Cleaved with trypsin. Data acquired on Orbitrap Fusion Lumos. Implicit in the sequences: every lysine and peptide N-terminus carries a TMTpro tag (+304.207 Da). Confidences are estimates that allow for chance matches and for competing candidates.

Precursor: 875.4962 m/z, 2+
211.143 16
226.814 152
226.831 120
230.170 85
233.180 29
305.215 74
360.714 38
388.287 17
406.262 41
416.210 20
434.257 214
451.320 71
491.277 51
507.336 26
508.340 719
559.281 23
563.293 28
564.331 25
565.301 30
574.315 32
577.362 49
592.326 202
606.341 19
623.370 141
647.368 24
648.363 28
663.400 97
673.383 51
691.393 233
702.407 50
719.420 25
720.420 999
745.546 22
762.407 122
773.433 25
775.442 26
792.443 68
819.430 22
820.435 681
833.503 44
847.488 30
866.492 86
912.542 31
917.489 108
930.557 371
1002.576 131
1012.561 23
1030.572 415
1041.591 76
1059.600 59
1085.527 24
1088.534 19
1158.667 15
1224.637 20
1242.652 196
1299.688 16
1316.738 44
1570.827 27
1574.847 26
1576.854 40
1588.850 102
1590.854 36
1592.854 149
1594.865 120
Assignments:
- 451.320: y1
- 508.340: y2
- 623.370: y3
- 720.420: y4
- 833.503: y5
- 930.557: y6
- 1059.600: y7
- 1158.667: y8
- 1316.738: y10
- 434.257: b1
- 491.277: b2
- 592.326: b3
- 691.393: b4
- 820.435: b5
- 917.489: b6
- 1030.572: b7
- 1242.652: b9
- 606.341: y3-NH3
- 702.407: y4-H2O
- 1041.591: y7-H2O
- 574.315: b3-H2O
- 673.383: b4-H2O
- 1012.561: b7-H2O
- 1224.637: b9-H2O
- 406.262: a1
- 564.331: a3
- 663.400: a4
- 792.443: a5
- 1002.576: a7
- 866.492: p-H2O^2
- 211.143: PL internal
- 305.215: cleaved tag
Plausible peptides: {"EGTVEPLPN[+0.9840]GK": 0.99}
Calculated monoisotopic mass: 1748.9806 Da; Matched intensity: 78%; Backbone bonds with an ion: 10 of 10; Precursor neutral mass: 1748.978 Da